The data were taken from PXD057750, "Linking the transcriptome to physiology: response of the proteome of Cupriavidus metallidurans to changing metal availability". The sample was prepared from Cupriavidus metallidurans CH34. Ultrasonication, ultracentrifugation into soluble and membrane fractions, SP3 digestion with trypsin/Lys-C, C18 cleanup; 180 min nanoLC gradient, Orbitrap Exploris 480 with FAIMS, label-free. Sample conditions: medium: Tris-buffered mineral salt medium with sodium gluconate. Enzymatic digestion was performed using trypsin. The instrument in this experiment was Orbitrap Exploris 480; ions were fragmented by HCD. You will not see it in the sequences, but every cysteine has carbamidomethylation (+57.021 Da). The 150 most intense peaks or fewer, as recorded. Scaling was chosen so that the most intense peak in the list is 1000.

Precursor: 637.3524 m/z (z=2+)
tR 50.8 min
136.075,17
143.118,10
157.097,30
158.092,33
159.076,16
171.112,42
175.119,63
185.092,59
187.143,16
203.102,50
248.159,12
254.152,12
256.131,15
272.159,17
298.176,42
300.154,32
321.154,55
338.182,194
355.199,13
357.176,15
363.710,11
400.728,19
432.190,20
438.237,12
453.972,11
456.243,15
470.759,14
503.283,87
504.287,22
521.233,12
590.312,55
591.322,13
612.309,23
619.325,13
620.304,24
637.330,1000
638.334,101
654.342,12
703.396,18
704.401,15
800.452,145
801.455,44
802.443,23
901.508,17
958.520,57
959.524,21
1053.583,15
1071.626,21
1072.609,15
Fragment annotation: y8 = 800.452 | y5 = 503.283 | b2-H2O = 185.092 | y10 = 958.520 | y6 = 590.312 | b2 = 203.102 | y8 M+1 = 801.455 | b3-H2O = 298.176 | int. LG = 171.112 | y5 M+1 = 504.287 | y10 M+1 = 959.524 | y8++ = 400.728 | y7 = 703.396 | y9 = 901.508 | int. TLG = 272.159 | int. GT = 159.076 | y7 M+1 = 704.401 | b5-H2O = 456.243 | int. GTP = 256.131 | int. PSAT = 357.176 | y11-H2O = 1053.583 | y10-H2O++ = 470.759 | b4-H2O = 355.199 | y2 = 248.159 | int. TLG-H2O = 254.152 | int. LG-CO = 143.118
Candidates:
  TTLGTPLSPSATK | 99%
Error: -1.8 ppm; Share of listed intensity explained: 33%; Cleavages seen: 8 of 12; Organism: Cupriavidus metallidurans; Order not shown by the fragments: P9-A11, T12-K13